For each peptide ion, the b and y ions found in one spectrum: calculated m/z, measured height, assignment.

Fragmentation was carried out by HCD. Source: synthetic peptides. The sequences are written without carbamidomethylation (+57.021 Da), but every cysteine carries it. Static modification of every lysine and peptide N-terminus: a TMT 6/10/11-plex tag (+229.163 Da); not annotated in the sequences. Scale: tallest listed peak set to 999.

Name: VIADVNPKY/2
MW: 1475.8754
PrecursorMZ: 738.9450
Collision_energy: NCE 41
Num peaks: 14
329.239 639 b1
442.323 300 b2
513.360 120 b3
539.339 80 y2
628.387 999 b4
636.392 809 y3
648.408 40 b8++
727.455 190 b5
750.435 180 y4
841.498 280 b6
849.503 90 y5
964.530 50 y6
1035.567 70 y7
1148.651 40 y8

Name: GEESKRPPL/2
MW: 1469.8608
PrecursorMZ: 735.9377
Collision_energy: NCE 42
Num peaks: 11
229.155 537 y2
287.192 172 b1
326.207 870 y3
416.234 365 b2
463.803 150 y6++
482.309 193 y4
528.324 183 y7++
545.277 526 b3
573.338 999 b6++
926.598 258 y6
989.567 440 b5

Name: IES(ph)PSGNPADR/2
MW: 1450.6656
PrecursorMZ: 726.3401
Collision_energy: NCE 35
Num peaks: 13
175.119 999 y1
290.146 50 y2
343.254 380 b1
361.183 10 y3
458.236 290 y4
472.297 360 b2
572.279 70 y5
629.300 120 y6
639.295 50 b3
716.332 30 y7
813.385 929 y8
994.444 110 b7
1277.561 30 b10

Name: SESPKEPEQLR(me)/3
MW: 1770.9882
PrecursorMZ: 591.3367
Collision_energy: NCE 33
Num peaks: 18
189.135 500 y1
302.219 20 y2
317.202 70 b1
430.277 150 y3
446.245 180 b2
494.297 180 b5++
533.277 110 b3
558.819 999 b6++
559.320 470 y4
607.345 30 b7++
620.367 180 y8++
656.373 370 y5
663.883 210 y9++
671.866 360 b8++
728.404 70 y10++
735.896 410 b9++
785.415 50 y6
792.438 320 b10++

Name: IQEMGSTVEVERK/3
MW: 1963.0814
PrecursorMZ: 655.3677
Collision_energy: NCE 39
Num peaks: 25
266.692 200 y2++
343.254 639 b1
376.276 999 y1
380.748 130 y4++
445.269 70 y5++
471.313 529 b2
532.377 110 y2
545.327 60 y7++
600.355 839 b3
661.419 60 y3
682.874 70 y10++
731.396 230 b4
760.488 100 y4
788.417 370 b5
811.424 110 y12++
875.449 230 b6
889.530 100 y5
976.497 210 b7
1075.566 100 b8
1176.679 90 y8
1204.608 70 b9
1233.700 190 y9
1364.740 100 y10
1432.719 100 b11
1493.783 90 y11

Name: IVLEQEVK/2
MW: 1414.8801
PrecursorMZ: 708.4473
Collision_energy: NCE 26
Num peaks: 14
343.254 999 b1
376.276 779 y1
442.323 599 b2
475.344 400 y2
555.407 320 b3
604.387 240 y3
684.449 549 b4
732.445 400 y4
812.508 190 b5
861.488 360 y5
941.551 250 b6
974.572 410 y6
1040.619 200 b7
1073.640 549 y7

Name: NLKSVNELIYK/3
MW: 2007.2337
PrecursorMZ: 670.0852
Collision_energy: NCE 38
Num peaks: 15
344.213 166 b1
376.276 555 y1
407.781 166 b3++
451.297 278 b4++
457.297 55 b2
500.831 222 b5++
539.339 721 y2
557.853 278 b6++
622.374 999 b7++
652.423 389 y3
678.916 611 b8++
735.458 222 b9++
765.507 166 y4
894.550 55 y5
1008.593 111 y6